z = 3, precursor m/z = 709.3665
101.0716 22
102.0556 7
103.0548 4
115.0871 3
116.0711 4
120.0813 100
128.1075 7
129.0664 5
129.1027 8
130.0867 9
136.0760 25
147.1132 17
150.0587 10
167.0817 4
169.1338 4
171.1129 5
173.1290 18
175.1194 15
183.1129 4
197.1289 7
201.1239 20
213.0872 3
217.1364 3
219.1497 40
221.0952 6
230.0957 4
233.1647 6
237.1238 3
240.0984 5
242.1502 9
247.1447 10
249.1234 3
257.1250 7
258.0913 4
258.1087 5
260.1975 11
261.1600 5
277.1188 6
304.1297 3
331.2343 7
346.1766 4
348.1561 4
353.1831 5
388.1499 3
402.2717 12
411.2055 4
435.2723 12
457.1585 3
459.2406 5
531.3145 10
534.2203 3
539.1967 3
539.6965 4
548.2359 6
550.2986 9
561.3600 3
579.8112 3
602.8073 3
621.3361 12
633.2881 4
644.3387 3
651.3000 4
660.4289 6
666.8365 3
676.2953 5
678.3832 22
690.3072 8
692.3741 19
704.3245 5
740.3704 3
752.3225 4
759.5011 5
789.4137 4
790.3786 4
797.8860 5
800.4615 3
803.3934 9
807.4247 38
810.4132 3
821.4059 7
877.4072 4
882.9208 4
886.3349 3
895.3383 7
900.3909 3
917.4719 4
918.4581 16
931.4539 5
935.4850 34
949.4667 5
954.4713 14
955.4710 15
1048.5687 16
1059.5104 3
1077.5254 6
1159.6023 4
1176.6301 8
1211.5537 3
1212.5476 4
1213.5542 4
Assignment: VTYGTEGLQQLQEFEAAIK as its M+1 isotope, probability 0.90
Molecular formula: C95H149N23O32; Monoisotopic mass: 2124.0739 Da; Bond coverage: 13 of 18; Organism: Homo sapiens; Residues the ladder does not order: V1-T2, Y3-E6, G7-L8
Annotated peaks: y1 at 147.1132, y2 at 260.1975, y3 at 331.2343, y4 at 402.2717, y5 at 531.3145, y6 at 678.3832, y7 at 807.4247, y8 at 935.4850, y9 at 1048.5687, y10 at 1176.6301, b2 at 201.1239, b6 at 651.3000, b8 at 821.4059, b9 at 949.4667, b10 at 1077.5254, y1-H2O at 129.1027, y1-NH3 at 130.0867, y7-H2O at 789.4137, y8-H2O at 917.4719, y8-NH3 at 918.4581, y8-H2O(2+) at 459.2406, y10-NH3 at 1159.6023, y10-H2O(2+) at 579.8112, y11-NH3(2+) at 644.3387, y17-NH3(2+) at 954.4713, b2-H2O at 183.1129, b3-H2O at 346.1766, b6-H2O at 633.2881, b7-H2O at 690.3072, b8-H2O at 803.3934, b9-H2O at 931.4539, b10-H2O at 1059.5104, a2 at 173.1290, int(GL) at 171.1129, int(QE-H2O) at 240.0984, int(LQ) at 242.1502, int(EF-CO) at 249.1234, int(QQ) at 257.1250, int(QE) at 258.1087, int(EF) at 277.1188, int(FEA) at 348.1561, int(QEFE) at 534.2203, immonium Q at 101.0716, immonium E at 102.0556, immonium F at 120.0813, immonium Y at 136.0760

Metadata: The sample originates from Homo sapiens. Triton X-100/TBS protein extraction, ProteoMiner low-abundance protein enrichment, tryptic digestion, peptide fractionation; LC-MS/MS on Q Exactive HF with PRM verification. The sample: material: kidney tissue; method: LC-MS/MS, Q Exactive HF. The peptides come from proteins digested with trypsin. Precursors were fragmented using HCD.